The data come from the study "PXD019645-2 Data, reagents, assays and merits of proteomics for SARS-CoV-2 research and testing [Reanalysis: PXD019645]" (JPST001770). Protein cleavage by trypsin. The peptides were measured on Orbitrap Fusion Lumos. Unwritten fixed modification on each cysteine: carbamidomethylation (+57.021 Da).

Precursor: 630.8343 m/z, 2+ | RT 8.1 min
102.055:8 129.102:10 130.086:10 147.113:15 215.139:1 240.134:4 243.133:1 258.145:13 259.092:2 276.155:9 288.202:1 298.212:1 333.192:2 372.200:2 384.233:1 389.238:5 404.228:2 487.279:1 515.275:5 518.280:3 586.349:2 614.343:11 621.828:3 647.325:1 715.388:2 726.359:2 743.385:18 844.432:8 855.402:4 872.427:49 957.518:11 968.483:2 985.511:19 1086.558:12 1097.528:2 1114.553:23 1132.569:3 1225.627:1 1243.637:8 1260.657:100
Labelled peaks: precursor 1260.657; b7 872.427; b9 1114.553; b8 985.511; b6 743.385; y1 147.113; y2-H2O 258.145; a9 1086.558; b5 614.343; a8 957.518; y1-H2O 129.102; y1-NH3 130.086; y2 276.155; a7 844.432; E immonium 102.055; y3 389.238; b4 515.275; b7-NH3 855.402; y4 518.280; precursor-H2O^2+ 621.828; b6^2+ 372.200; a6 715.388; a5 586.349; internal EE 259.092; b6-NH3 726.359; b8-NH3 968.483; b9-NH3 1097.528; internal EL 243.133; a4 487.279; y5 647.325; internal EL-CO 215.139; b3 384.233
Likeliest peptide: RINMVEELEK (confidence 0.99)
Mods: none
Formula: C53H93N15O18S
Error: -0.3 ppm
Matched intensity: 94%
Backbone bonds with an ion: 7 of 9
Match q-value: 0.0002